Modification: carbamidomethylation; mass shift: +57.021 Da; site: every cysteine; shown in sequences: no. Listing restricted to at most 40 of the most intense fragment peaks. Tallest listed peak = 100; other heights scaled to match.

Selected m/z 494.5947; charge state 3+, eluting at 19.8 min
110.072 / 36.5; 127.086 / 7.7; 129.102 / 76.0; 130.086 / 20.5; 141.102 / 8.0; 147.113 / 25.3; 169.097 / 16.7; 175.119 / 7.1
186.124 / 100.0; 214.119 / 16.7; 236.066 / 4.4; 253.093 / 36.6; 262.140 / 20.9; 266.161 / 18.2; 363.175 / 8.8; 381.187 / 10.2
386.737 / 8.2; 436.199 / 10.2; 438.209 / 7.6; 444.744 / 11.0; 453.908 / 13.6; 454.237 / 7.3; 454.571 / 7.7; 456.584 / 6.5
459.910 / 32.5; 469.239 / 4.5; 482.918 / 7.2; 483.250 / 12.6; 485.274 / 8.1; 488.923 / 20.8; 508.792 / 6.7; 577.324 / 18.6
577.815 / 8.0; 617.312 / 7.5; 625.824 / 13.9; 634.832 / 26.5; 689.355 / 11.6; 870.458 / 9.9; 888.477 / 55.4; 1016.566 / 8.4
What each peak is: 147.113 [y1] | 262.140 [y2] | 888.477 [y8] | 444.744 [y8++] | 1016.566 [y9] | 508.792 [y9++] | 577.324 [y10++] | 634.832 [y11++] | 456.584 [y12+++] | 214.119 [b2] | 129.102 [y1-H2O] | 130.086 [y1-NH3] | 625.824 [y11-H2O++] | 381.187 [b7-NH3++] | 438.209 [b8-NH3++] | 186.124 [a2] | 488.923 [prec-NH3+++] | 253.093 [int DH] | 266.161 [int HK] | 110.072 [imm H]
Top hit: NVDHKPSNTKVDK, probability 99%
Elemental formula: C62H104N20O22 | Calculated monoisotopic mass: 1480.7634 Da | Explained intensity: 73% | Order not shown by the fragments: P6-V11

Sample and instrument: Species: Homo sapiens. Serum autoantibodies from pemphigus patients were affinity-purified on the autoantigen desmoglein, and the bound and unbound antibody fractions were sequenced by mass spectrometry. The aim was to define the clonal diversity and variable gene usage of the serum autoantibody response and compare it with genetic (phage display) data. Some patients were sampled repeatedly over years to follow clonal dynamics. Fragmentation by HCD.